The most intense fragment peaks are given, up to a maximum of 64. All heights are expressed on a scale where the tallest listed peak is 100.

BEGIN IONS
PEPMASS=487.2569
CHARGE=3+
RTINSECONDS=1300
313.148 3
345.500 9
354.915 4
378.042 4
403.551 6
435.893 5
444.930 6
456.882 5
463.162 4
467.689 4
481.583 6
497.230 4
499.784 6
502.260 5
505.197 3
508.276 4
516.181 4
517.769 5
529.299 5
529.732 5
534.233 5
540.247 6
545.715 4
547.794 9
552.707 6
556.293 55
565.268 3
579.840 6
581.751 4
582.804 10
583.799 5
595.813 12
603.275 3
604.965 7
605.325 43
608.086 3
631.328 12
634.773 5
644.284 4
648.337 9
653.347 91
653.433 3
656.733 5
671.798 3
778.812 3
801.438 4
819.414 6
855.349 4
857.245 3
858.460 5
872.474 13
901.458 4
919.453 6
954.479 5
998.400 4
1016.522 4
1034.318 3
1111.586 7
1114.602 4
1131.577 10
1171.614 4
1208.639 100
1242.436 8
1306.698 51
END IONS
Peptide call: GPPPPPTASEPTRR
Chance of being right: 60%
Alternatives: none of these, 40%
Precursor neutral mass: 1458.749 Da
Explained peaks: 1208.639 y(11), 653.347 y(12)^2+, 556.293 y(10)^2+, 595.813 y(11)-18^2+, 547.794 y(10)-17^2+, 1111.586 y(10), 403.551 y(11)^3+, 481.583 prec-17^3+

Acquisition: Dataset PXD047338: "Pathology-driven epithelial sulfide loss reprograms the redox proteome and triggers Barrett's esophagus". The sample was sourced from Homo sapiens. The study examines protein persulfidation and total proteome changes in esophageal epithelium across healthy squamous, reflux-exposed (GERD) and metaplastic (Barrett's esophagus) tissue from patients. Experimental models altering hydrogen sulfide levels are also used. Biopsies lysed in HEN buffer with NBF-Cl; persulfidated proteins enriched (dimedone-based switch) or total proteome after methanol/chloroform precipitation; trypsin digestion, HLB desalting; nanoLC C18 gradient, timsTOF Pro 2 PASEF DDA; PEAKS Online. Conditions of this sample: material: esophageal biopsy. The peptides result from digestion with trypsin. Mass spectrometer: timsTOF Pro 2.